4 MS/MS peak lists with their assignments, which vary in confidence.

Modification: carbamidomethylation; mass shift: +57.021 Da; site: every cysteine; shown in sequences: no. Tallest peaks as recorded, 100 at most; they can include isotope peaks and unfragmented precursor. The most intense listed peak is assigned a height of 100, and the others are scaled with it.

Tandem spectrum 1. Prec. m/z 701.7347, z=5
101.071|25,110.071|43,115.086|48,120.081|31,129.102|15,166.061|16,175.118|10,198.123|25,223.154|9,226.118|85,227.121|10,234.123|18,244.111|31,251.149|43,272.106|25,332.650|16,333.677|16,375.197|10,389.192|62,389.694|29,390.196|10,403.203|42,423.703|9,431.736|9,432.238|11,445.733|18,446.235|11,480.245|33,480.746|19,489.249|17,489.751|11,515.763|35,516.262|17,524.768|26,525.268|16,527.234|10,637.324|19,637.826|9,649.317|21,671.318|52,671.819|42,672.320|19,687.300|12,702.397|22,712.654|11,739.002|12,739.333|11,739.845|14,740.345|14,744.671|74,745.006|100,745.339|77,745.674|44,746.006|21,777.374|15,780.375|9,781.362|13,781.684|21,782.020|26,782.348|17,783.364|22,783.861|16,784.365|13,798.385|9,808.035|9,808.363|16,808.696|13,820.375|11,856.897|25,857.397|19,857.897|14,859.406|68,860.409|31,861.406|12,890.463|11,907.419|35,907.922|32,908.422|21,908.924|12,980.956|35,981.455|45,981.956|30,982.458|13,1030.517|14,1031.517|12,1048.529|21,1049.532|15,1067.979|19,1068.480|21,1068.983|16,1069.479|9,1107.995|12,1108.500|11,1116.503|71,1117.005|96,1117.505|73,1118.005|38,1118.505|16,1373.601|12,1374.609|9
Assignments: no ion series assigned
First choice: unknown

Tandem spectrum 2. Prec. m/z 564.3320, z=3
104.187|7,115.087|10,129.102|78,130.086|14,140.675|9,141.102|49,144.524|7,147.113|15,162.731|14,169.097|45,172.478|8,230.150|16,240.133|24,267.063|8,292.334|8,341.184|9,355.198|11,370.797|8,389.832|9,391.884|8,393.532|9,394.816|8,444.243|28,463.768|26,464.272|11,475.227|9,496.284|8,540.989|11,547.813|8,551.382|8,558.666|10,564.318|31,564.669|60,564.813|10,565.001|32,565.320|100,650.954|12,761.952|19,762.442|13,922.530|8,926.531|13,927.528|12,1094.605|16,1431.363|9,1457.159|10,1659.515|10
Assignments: [(147.113, "y1 +K"), (444.243, "y4 +PAE"), (926.531, "y8"), (463.768, "y8²⁺"), (547.813, "y10²⁺ +PA"), (761.952, "y14²⁺"), (169.097, "b2 +[+26.0157]-AA"), (240.133, "b3 +A"), (341.184, "b4 +T"), (496.284, "b10²⁺"), (129.102, "y1-H2O"), (130.086, "y1-NH3"), (141.102, "a2"), (230.150, "int. TK"), (355.198, "int. PEK"), (464.272, "y8²⁺+i"), (927.528, "y8+i")]
First choice: [+26.0157]-AAATKKPAPEKKPAEK (probable, 85%)

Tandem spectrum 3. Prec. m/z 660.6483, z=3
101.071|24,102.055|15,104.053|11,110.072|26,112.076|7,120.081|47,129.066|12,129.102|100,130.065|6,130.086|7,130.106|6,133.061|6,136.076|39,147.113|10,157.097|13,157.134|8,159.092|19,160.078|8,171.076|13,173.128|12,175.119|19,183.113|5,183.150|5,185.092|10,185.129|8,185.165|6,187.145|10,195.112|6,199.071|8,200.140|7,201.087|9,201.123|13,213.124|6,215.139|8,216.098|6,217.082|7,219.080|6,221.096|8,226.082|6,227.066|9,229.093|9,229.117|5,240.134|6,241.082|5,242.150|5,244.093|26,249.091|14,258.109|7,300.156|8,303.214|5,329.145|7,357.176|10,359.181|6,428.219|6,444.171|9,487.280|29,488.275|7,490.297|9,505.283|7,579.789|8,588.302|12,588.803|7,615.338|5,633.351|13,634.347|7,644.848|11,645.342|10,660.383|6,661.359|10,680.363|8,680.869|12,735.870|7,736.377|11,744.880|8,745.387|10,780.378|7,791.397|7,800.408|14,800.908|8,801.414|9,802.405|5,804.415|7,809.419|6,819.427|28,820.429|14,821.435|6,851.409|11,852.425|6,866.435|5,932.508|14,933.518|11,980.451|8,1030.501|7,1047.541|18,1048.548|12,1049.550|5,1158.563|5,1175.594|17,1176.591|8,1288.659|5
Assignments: [(147.113, "y1 +K"), (303.214, "y2 +R"), (505.283, "y3 +W[+15.9949]"), (633.351, "y4 +Q"), (819.427, "y5 +W"), (932.508, "y6 +L"), (1047.541, "y7 +D"), (1175.594, "y8 +Q"), (588.302, "y8²⁺"), (1288.659, "y9 +I"), (644.848, "y9²⁺"), (680.363, "y10²⁺ +A"), (744.880, "y11²⁺ +E"), (866.435, "y13²⁺ +DQ"), (249.091, "b2 +M[+15.9949]T"), (129.102, "y1-H2O"), (130.086, "y1-NH3"), (487.280, "y3-H2O"), (615.338, "y4-H2O"), (802.405, "y5-NH3"), (1030.501, "y7-NH3"), (1158.563, "y8-NH3"), (579.789, "y8-NH3²⁺"), (735.870, "y11-H2O²⁺"), (736.377, "y11-NH3²⁺"), (800.408, "y12-NH3²⁺"), (185.092, "b2-CH4SO"), (221.096, "a2"), (329.145, "int. QEA"), (357.176, "int. IQD"), (444.171, "int. DQEA"), (101.071, "imm(Q)"), (102.055, "imm(E)"), (104.053, "imm(M)"), (159.092, "imm(W)"), (130.106, "y1-H2O+i"), (588.803, "y8²⁺+i"), (680.869, "y10²⁺+i"), (745.387, "y11²⁺+i"), (800.908, "y12-NH3²⁺+i"), (801.414, "y12-NH3²⁺+2i"), (820.429, "y5+i"), (821.435, "y5+2i"), (933.518, "y6+i"), (1048.548, "y7+i"), (1049.550, "y7+2i"), (1176.591, "y8+i")]
First choice: M[+15.9949]TDQEAIQDLWQW[+15.9949]RK (likely, 75%)

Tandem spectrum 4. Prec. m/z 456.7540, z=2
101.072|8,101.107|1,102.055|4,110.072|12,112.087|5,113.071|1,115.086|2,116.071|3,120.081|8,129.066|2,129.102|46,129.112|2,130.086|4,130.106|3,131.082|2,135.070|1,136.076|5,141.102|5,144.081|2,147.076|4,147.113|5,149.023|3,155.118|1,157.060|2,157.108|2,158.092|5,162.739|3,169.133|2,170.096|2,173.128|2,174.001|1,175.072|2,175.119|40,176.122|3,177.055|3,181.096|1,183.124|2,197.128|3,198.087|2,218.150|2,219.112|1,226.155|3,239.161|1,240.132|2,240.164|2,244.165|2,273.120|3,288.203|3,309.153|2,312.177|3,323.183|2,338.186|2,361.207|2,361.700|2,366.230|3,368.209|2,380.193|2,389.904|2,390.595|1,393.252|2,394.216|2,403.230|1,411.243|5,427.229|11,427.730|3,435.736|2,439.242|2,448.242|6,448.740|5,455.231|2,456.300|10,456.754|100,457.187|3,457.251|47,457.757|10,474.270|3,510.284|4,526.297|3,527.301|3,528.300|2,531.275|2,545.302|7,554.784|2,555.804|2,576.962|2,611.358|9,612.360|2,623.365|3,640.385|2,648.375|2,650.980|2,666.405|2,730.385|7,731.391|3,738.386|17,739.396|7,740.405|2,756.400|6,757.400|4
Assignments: [(175.119, "y1 +R"), (403.230, "y3 +LD"), (474.270, "y4 +A"), (545.302, "y5 +A"), (730.385, "y7 +GQ"), (183.124, "b1 +[+26.0157]-R"), (368.209, "b3 +GQ"), (439.242, "b4 +A"), (510.284, "b5 +A"), (623.365, "b6 +L"), (738.386, "b7 +D"), (157.108, "y1-H2O"), (158.092, "y1-NH3"), (273.120, "y2-NH3"), (411.243, "a4"), (448.242, "p-NH3²⁺"), (456.754, "p²⁺"), (101.072, "imm(Q)"), (112.087, "imm(R-NH3)"), (129.112, "imm(R)"), (176.122, "y1+i"), (448.740, "p-NH3²⁺+i"), (457.251, "p²⁺+i"), (457.757, "p²⁺+2i"), (731.391, "y7+i"), (739.396, "b7+i"), (740.405, "b7+2i")]
First choice: [+26.0157]-RGQAALDR (likely, 65%)

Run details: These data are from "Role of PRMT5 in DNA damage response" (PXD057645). The analysed material came from Homo sapiens. Proteins were subjected to digestion with trypsin. Precursors were fragmented using HCD; instrument: Orbitrap Exploris 240.